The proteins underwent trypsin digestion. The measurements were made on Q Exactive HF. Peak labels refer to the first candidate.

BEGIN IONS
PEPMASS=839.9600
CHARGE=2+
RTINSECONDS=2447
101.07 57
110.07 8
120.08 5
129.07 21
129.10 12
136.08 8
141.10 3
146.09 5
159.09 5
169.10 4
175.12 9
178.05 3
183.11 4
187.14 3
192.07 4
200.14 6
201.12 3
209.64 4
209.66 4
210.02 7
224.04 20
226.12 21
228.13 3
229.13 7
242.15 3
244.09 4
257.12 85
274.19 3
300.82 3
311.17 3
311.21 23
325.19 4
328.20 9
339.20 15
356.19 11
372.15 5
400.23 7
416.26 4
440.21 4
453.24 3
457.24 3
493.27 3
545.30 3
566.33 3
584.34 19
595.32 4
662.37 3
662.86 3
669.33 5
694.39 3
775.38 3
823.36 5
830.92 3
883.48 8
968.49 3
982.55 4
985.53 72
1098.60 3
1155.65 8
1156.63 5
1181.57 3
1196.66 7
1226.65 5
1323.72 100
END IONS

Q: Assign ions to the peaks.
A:
ion	m/z
y1	175.12
y3	416.26
y4	545.30
y6	775.38
y8	985.53
y8++	493.27
y9	1098.60
y10	1155.65
y11	1226.65
y12	1323.72
y12++	662.37
b2	129.07
b3	257.12
b4	356.19
b5	453.24
b8	694.39
y8-NH3	968.49
a2	101.07
a3	229.13
a4	328.20
PA-CO internal	141.10
PA internal	169.10
QV-CO internal	200.14
PAG internal	226.12
QV internal	228.13
QL internal	242.15
QVP internal	325.19
PAGI internal	339.20

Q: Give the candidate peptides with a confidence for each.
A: GAQVPAGIPLTEEQLR - 99%